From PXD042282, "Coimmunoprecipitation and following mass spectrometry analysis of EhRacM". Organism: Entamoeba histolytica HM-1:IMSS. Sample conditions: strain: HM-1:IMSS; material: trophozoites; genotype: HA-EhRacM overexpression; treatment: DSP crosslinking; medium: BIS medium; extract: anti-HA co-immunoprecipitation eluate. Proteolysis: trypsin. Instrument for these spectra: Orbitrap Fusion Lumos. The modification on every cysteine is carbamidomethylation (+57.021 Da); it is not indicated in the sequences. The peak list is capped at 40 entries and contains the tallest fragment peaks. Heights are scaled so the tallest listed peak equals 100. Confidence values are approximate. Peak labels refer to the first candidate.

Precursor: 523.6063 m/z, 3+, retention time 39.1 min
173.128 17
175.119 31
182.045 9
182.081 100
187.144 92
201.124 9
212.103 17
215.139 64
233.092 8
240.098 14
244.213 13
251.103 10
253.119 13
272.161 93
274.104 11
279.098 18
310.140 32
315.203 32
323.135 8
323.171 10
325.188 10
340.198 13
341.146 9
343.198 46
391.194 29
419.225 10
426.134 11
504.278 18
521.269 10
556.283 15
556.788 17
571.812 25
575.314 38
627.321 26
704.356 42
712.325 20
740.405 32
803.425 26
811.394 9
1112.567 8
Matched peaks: y(4) at 419.225 | y(5) at 556.283 | y(6) at 627.321 | y(7) at 740.405 | y(10)^2+ at 521.269 | y(11) at 1112.567 | y(11)^2+ at 556.788 | b(2)-17 at 240.098 | b(3)-17 at 341.146 | b(7)-18 at 712.325 | b(8)-18 at 811.394
Likeliest peptide: QQTVASDVLAHQGSK
ID confidence: probable
Other possibilities: nothing close
Precursor error: +1.0 ppm
From protein: Coronin (EHI_083590, C4M943)
Protein's organism: Entamoeba histolytica
Residues the ladder does not order: Q1-V4, S6-V8, Q12-K15
Probable second peptide in the scan: YDM(ox)PNKVEAITDR (3+), giving y(1) at 175.119 | b(2) at 279.098 | y(3) at 391.194 | b(3) at 426.134 | y(4) at 504.278 | y(5) at 575.314 | y(6) at 704.356 | y(7) at 803.425